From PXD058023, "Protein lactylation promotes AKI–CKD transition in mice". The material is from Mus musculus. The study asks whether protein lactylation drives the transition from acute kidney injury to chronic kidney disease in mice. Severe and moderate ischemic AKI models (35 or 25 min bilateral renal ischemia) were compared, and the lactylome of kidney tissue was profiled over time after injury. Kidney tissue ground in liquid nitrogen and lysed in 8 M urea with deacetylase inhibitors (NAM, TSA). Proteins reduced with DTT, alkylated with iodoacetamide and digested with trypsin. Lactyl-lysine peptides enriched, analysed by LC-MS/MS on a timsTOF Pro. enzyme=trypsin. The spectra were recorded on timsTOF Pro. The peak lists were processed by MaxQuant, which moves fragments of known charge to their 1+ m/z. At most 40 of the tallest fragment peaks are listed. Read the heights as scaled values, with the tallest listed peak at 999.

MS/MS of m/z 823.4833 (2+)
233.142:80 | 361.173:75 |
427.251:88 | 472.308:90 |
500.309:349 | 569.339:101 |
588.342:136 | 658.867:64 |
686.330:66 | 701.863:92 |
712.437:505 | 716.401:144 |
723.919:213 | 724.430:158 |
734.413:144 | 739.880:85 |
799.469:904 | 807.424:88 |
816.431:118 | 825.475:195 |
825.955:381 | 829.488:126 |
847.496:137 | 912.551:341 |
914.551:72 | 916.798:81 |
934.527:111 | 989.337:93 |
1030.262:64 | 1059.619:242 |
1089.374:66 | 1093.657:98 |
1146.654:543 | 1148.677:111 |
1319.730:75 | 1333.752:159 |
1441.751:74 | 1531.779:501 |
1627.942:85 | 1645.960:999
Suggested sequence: TVLK[Carboxymethyl]SFLSPNQILK (35%) / other (65%)
Observed mass: 1644.952 Da
Assigned peaks:
500.309,b4
712.437,y6
716.401,b6-H2O
734.413,b6
799.469,y7
829.488,b7-H2O
847.496,b7
912.551,y8
934.527,b8
1059.619,y9
1146.654,y10
1645.960,parent